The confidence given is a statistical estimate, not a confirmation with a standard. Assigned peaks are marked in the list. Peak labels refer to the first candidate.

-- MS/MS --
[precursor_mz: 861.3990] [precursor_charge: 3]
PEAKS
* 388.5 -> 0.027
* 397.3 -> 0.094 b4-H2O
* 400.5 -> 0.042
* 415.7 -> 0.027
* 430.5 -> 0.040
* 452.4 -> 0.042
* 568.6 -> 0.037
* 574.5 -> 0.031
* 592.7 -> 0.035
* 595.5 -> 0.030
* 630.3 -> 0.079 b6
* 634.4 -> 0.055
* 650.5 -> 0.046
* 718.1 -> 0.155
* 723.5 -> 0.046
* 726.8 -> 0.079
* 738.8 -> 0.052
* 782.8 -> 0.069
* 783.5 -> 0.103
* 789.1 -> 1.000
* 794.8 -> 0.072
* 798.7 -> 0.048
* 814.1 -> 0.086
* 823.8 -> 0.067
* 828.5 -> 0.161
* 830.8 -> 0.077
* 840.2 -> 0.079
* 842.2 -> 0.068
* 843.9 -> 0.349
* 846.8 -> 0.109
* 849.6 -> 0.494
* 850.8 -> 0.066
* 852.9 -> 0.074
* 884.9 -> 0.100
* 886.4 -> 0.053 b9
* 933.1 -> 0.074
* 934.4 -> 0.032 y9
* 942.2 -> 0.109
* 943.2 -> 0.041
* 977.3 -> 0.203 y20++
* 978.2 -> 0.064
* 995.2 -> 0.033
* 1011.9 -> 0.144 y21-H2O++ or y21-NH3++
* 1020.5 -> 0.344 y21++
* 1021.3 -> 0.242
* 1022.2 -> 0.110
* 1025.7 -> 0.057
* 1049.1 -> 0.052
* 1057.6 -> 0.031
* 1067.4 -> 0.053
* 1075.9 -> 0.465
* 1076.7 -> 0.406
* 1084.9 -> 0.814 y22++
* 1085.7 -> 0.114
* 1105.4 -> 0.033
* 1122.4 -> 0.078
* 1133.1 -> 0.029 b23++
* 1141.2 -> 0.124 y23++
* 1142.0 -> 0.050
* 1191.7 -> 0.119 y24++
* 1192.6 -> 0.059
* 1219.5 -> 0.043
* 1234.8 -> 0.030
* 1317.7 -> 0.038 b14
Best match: LSTIQSANAASSADSDEKSQSEGNGK
Match confidence: good, 90%
Runners-up: n/a
PTMs: none
Molecular formula: C101H168N32O47
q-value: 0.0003
Protein: Short transient receptor potential channel 4 (Trpc4, Q9QUQ5)
Measured neutral mass: 2581.175 Da
Order not fixed by the main ion series: L1-S2, A7-A9, A10-D14, S15-E17, K18-G23, N24-K26

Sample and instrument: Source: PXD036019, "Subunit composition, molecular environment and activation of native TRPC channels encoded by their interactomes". The study covers Mus musculus and Rattus norvegicus. Proteins were cut into peptides with trypsin. MS2 resolution: low (0.5 m/z tolerance).